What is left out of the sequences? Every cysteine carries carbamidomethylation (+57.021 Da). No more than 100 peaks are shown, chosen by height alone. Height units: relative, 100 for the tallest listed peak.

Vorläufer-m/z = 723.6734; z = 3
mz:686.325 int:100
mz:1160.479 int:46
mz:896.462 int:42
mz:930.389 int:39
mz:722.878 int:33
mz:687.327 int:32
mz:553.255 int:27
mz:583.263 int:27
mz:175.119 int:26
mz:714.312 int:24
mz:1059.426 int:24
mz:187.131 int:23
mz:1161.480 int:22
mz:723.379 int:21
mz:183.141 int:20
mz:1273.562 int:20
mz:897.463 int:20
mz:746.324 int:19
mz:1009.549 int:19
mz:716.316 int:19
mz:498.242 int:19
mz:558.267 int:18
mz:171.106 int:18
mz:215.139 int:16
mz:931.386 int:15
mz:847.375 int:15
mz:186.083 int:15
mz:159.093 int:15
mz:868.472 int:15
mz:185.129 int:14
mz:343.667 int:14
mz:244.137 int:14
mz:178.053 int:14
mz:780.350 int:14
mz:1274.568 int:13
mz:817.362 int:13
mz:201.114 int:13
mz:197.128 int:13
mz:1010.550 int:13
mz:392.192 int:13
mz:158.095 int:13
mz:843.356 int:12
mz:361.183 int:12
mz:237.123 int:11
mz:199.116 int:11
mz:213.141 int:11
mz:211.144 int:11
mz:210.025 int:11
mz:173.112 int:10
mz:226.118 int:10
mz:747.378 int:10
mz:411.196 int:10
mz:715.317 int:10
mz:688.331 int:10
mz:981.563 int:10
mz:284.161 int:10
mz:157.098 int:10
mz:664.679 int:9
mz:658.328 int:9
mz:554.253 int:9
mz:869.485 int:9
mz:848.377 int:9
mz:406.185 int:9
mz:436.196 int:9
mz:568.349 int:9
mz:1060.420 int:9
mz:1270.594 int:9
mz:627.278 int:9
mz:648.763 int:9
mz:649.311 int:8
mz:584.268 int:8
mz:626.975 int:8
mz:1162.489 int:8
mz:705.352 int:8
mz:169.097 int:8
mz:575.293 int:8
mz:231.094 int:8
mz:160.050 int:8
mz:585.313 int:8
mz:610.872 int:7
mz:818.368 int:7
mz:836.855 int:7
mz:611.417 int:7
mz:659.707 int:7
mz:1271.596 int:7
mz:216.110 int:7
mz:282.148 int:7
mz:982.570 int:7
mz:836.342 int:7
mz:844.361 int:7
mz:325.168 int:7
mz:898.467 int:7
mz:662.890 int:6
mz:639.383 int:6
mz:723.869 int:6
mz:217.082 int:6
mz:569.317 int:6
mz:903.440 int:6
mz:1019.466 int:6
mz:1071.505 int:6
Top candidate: [+27.9949]-RPEFQPLLTESESEHGER
Probability: 85%
Modifications: formylation on the N-terminus | Molecular formula: C92H141N27O34 | Cleavages seen: 14 of 17 | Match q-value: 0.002 | Order not fixed by the main ion series: R1-E3, G16-E17
Peak labels: [(175.119, "y1"), (343.667, "b5(2+)"), (361.183, "y3"), (392.192, "b6(2+)"), (411.196, "b3"), (498.242, "y4"), (558.267, "b4"), (627.278, "y5"), (658.328, "a5"), (686.325, "b5"), (687.327, "b5 iso1"), (688.331, "b5 iso2"), (714.312, "y6"), (715.317, "y6 iso1"), (843.356, "y7"), (844.361, "y7 iso1"), (868.472, "a7"), (896.462, "b7"), (897.463, "b7 iso1"), (898.467, "b7 iso2"), (930.389, "y8"), (931.386, "y8 iso1"), (1009.549, "b8"), (1010.550, "b8 iso1"), (1059.426, "y9"), (1060.420, "y9 iso1"), (1160.479, "y10"), (1161.480, "y10 iso1"), (1162.489, "y10 iso2"), (1273.562, "y11"), (1274.568, "y11 iso1")]

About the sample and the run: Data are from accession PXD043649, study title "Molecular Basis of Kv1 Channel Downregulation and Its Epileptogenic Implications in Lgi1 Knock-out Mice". Organism of origin: Mus musculus. Recorded for this sample: extract: anti-Kv1.2 immunoprecipitate (CHAPS-solubilised). The peptides result from digestion with trypsin. What were the spectra measured on? Q Exactive.